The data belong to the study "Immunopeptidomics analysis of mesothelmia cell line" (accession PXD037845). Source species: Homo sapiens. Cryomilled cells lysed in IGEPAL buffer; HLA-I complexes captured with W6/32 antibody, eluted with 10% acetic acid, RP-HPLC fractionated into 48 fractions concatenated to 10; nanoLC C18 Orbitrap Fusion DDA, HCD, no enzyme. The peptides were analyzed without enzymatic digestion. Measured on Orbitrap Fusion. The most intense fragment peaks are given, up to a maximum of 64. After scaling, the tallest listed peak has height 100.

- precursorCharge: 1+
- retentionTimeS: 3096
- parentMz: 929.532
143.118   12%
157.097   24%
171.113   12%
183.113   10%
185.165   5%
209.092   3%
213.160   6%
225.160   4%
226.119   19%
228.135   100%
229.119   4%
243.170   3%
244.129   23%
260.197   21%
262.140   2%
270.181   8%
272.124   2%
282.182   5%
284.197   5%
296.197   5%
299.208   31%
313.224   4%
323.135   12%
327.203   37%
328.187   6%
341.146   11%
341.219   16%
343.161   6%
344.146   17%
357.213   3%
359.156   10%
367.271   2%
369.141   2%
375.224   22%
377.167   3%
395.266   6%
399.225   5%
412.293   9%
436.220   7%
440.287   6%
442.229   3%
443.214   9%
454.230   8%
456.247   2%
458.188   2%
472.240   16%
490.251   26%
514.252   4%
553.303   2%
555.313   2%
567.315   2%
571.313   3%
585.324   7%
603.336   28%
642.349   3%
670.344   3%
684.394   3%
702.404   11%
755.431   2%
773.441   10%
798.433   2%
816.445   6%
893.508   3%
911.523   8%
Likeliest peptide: GVAVLDDKL (50%); GVAVIDDKL (50%)
Mass alone cannot separate the I and L versions.
Labelled peaks under the best match: 143.118: int. VA-CO | 157.097: b2 | 171.113: int. VA | 185.165: int. VL-CO | 213.160: int. VL | 228.135: b3 | 229.119: int. LD | 244.129: int. DK | 260.197: y2 | 270.181: int. VAV | 284.197: int. AVL | 299.208: a4 | 327.203: b4 | 328.187: int. VLD | 344.146: int. LDD | 357.213: y3-H2O | 359.156: int. DDK | 375.224: y3 | 399.225: int. AVLD | 412.293: a5 | 440.287: b5 | 443.214: int. VLDD | 472.240: y4-H2O | 490.251: y4 | 555.313: b6 | 585.324: y5-H2O | 603.336: y5 | 642.349: a7 | 670.344: b7 | 684.394: y6-H2O | 702.404: y6 | 755.431: y7-H2O | 773.441: y7 | 798.433: b8 | 911.523: p-H2O